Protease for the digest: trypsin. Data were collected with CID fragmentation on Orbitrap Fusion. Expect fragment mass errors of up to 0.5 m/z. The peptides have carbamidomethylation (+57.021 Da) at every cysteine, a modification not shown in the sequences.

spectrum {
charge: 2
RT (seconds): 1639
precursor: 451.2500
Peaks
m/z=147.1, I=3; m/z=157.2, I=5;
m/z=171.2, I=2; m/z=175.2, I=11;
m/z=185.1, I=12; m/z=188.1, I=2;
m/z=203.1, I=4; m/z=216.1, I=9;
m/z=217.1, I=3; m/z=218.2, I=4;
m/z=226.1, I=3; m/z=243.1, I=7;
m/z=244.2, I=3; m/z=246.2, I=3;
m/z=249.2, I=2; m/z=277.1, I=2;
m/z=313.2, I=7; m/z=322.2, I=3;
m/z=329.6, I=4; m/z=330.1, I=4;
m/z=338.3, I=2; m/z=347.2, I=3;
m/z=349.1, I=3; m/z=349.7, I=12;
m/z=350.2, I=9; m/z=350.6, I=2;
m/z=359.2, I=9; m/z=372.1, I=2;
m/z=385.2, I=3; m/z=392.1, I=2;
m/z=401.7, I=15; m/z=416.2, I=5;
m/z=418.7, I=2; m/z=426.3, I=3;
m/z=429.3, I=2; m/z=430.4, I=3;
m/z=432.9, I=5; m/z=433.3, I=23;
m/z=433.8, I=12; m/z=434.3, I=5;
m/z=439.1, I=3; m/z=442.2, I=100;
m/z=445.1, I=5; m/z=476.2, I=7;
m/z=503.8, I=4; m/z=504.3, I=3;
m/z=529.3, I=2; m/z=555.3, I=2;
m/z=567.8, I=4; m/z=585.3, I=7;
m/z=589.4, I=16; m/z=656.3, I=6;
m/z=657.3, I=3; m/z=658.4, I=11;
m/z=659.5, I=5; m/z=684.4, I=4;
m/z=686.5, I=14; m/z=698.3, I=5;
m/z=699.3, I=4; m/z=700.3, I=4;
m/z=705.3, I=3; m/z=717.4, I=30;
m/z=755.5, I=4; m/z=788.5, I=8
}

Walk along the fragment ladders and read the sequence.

The uncharged mass of the precursor at m/z 451.2500 (2+) is 900.485 Da.

Starting from water plus a proton (19.018), the y series reads from the C-terminus:
y1 147.1: +128.1 = K/Q
y2 218.2: +71.1 = A
y3 347.2: +129.0 = E
y4 476.2: +129.0 = E
y5 589.4: +113.2 = L/I
y6 717.4: +128.0 = K/Q
y7 788.5: +71.1 = A
Subtracting the last y ion from MH+: 113.0 = L/I

b ions read from the N-terminal end; the starting point is a proton (1.007):
b2 185.1: +184.1 = possibly A + L/I, or P + S
b3 313.2: +128.1 = K/Q
b4 426.3: +113.1 = L/I
b5 555.3: +129.0 = E
b6 684.4: +129.1 = E
b7 755.5: +71.1 = A
Step from the final b ion to the whole peptide (MH+ - H2O): 128.0 = K/Q

IAQLEEAK, calculated mass 900.492 Da, is the peptide that was matched. The masses do not tell L from I or K from Q, so that choice is not read from the ladders.

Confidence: 99%
Peak identities: 442.2 is precursor-H2O²⁺, 717.4 is y(6), 589.4 is y(5), 185.1 is b(2), 350.2 is y(6)-H2O²⁺, 359.2 is y(6)²⁺, 788.5 is y(7), 313.2 is b(3), 476.2 is y(4), 656.3 is a(6), 157.2 is a(2), 684.4 is b(6), 330.1 is y(3)-NH3, 218.2 is y(2), 755.5 is b(7), 147.1 is y(1), 347.2 is y(3), 426.3 is b(4), 555.3 is b(5)